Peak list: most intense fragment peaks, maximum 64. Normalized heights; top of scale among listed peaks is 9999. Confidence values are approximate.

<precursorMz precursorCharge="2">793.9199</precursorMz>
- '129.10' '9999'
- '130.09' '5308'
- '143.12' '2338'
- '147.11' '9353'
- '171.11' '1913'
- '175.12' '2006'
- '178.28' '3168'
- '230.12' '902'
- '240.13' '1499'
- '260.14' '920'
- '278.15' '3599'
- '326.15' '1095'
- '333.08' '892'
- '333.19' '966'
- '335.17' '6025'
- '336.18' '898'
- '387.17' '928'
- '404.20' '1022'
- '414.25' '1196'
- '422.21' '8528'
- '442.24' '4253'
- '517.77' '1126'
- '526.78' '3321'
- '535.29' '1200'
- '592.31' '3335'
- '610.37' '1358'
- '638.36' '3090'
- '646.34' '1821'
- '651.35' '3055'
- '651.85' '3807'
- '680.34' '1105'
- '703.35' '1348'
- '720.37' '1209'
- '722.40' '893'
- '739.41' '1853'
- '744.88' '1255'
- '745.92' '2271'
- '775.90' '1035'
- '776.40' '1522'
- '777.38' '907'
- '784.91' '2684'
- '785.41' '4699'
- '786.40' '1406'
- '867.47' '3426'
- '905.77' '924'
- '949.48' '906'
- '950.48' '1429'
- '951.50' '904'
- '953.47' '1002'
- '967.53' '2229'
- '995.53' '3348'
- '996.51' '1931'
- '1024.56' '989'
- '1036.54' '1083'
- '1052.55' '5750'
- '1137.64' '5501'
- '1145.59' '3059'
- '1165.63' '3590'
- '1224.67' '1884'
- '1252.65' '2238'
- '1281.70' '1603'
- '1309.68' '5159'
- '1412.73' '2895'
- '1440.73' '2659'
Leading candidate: VADRPVTQQGLSGMK, probability 99%
Bond coverage: 12 of 14 | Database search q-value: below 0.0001 | From protein: Intraflagellar transport protein 74 homolog (Ift74, Q8BKE9) | Species: Mus musculus
Annotation:
129.10  y1-H2O
147.11  y1
422.21  y4
335.17  y3
1052.55  b10
1137.64  a11
130.09  y1-NH3
1309.68  b13
785.41  precursor-NH3++
442.24  b4
651.85  y12++ 13C
278.15  y2
1165.63  b11
867.47  b8
995.53  b9
592.31  y6
526.78  b10++
638.36  b6
1145.59  y11
651.35  y12++
1412.73  a14
784.91  precursor-H2O++
1440.73  b14
143.12  a2
1252.65  b12
967.53  a9
171.11  b2
1224.67  a12
739.41  b7
646.34  b13-H2O++
1281.70  a13
610.37  a6
703.35  y7-NH3
720.37  y7
535.29  y5
414.25  a4
517.77  b10-H2O++
404.20  y4-H2O
949.48  y9
230.12  int(TQ)

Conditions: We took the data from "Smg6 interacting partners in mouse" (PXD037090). The sample analysed here came from Mus musculus. Protein digestion was performed with trypsin. Instrument: LTQ Orbitrap Elite (fragmentation by HCD).